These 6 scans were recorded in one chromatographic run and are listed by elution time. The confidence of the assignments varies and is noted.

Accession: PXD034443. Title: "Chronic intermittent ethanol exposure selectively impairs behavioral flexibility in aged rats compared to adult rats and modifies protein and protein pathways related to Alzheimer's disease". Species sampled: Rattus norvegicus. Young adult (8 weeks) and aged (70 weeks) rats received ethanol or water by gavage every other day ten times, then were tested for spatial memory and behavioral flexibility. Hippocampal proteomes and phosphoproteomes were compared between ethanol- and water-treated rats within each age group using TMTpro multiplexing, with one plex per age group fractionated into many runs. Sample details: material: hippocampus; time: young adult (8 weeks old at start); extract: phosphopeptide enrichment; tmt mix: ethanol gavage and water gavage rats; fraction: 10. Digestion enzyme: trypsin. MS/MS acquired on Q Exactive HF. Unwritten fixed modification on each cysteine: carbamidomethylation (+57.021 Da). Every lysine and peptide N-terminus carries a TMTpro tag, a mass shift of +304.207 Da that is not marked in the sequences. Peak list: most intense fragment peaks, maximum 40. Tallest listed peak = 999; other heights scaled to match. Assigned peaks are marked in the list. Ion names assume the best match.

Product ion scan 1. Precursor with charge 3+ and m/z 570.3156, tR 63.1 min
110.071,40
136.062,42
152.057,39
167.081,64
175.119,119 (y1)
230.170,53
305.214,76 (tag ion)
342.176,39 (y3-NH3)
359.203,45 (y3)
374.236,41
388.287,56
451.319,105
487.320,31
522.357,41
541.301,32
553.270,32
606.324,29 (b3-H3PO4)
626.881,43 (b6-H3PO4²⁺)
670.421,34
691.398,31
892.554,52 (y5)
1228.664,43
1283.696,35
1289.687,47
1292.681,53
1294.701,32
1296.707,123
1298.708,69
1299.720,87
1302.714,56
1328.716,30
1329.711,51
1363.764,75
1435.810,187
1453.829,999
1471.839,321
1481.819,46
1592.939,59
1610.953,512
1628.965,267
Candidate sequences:
1. S(ph)MTLTKPSR (prob. 70%)
2. SMT(ph)LTKPSR (prob. 20%)
Positional isomers that this scan does not fully resolve.
Protein: Rap guanine nucleotide exchange factor 2 (Rapgef2, F1M386) | Residues: 385-393 | Measured neutral mass: 1707.925 Da

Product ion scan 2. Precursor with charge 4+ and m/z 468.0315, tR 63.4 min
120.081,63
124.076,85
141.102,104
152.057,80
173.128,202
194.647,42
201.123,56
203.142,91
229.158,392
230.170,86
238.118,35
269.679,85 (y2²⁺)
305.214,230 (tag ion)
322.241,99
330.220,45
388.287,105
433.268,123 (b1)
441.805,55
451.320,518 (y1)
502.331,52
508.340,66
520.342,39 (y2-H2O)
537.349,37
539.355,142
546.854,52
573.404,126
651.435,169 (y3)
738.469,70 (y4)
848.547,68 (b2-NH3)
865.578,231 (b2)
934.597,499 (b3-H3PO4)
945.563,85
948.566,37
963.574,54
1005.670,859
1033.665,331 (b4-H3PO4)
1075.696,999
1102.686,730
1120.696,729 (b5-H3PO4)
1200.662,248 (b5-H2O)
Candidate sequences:
1. QKS(ph)VSLSK (prob. 99%)
Precursor mass error: +0.8 ppm | Intensity explained: 41% | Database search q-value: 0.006 | Protein: TBC1 domain family member 24 (Tbc1d24, A0A0G2K5B0) | Residues: 320-327 | Measured neutral mass: 1868.097 Da | Stretches of unproven order: S3-V4

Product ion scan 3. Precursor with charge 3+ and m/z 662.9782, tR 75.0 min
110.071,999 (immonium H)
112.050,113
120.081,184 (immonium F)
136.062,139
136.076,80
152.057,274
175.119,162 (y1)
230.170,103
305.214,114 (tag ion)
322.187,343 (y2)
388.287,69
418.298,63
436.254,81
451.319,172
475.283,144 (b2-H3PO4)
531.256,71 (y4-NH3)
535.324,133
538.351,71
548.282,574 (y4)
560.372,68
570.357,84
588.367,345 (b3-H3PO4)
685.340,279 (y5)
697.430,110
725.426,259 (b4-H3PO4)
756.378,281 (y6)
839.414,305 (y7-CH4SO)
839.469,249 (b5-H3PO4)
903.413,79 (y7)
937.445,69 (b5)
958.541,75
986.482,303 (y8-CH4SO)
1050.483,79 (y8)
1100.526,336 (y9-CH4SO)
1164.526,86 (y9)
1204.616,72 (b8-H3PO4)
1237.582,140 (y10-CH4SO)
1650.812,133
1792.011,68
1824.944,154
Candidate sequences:
1. TS(ph)IHNFM(ox)AHPEFR (prob. 60%)
2. T(ph)SIHNFM(ox)AHPEFR (prob. 35%)
Positional isomers that this scan does not fully resolve.
Protein: Plasma membrane calcium-transporting ATPase 2 (Atp2b2, P11506) | Residues: 1162-1174 | Measured neutral mass: 1985.913 Da

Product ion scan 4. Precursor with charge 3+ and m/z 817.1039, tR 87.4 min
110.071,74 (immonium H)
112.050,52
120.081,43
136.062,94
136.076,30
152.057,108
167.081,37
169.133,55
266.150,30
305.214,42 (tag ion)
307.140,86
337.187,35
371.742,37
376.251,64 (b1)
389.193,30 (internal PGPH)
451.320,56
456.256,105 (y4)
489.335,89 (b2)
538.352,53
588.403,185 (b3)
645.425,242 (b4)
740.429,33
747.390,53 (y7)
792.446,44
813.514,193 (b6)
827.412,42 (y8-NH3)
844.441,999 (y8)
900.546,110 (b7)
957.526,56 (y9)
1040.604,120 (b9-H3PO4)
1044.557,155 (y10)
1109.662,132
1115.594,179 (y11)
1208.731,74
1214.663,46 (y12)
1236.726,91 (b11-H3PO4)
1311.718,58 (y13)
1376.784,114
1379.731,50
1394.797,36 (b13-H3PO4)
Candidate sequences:
1. ALVGPASAS(ph)PVASIPGPHPSPR (prob. 98%)
Precursor mass error: +1.9 ppm | Intensity explained: 72% | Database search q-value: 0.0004 | Protein: Voltage-gated inwardly rectifying potassium channel KCNH2 (Kcnh2, O08962) | Residues: 233-254 | Measured neutral mass: 2448.290 Da | Stretches of unproven order: P5-A6, A8-S9, G16-H18, P19-R22

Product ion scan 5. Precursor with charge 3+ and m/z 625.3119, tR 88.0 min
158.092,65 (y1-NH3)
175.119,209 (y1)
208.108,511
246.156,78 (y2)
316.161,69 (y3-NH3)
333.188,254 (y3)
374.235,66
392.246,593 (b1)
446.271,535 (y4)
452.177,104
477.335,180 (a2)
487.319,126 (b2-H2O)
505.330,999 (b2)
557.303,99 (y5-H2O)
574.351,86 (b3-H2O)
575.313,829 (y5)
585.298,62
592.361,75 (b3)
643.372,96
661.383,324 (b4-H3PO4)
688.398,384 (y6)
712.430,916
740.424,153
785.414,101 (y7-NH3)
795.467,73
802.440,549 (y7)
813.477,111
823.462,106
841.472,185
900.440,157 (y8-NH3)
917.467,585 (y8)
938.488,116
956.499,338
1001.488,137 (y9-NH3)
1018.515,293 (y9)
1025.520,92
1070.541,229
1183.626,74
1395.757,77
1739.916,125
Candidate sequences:
1. SLSS(ph)PTDNLELSAR (prob. 98%)
Precursor mass error: -0.9 ppm | Intensity explained: 66% | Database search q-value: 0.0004 | Protein: ARF GTPase-activating protein GIT1 (Git1, Q9Z272) | Residues: 368-381 | Measured neutral mass: 1872.914 Da | Stretches of unproven order: S4-P5

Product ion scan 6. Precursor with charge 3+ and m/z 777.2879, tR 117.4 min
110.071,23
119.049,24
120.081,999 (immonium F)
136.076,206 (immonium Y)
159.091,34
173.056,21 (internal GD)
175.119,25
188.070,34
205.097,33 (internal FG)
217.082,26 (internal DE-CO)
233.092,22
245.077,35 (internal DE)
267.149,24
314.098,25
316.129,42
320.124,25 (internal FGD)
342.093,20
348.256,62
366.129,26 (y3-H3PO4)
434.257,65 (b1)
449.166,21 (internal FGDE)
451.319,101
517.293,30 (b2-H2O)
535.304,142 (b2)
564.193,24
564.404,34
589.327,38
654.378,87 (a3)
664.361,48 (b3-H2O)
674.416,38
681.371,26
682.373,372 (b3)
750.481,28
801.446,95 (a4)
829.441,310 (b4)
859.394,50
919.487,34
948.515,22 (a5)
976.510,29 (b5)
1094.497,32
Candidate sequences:
1. ETFFFGDEDDDDES(ph)YD (prob. 85%)
Precursor mass error: -0.6 ppm | Intensity explained: 78% | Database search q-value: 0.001 | Protein: Cullin-9 (Cul9, A0A0G2K652) | Residues: 2526-2541 | Measured neutral mass: 2328.842 Da | Stretches of unproven order: G6-D16